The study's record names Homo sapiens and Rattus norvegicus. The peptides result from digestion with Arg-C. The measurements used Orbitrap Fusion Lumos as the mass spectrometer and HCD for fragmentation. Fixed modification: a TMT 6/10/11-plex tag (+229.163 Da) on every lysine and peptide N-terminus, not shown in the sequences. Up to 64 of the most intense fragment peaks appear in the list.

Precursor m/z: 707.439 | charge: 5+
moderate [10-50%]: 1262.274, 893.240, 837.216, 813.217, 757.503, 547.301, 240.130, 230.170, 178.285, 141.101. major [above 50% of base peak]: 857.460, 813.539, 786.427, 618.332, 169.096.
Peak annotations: b3 = 547.301 | b4 = 618.332 | b6 = 786.427 | b7 = 857.460 | cleaved tag = 230.170
Candidate: SETAPAAPAAPAPAEKTPVKKKAR
Match probability: 60%
Precursor neutral mass: 3532.159 Da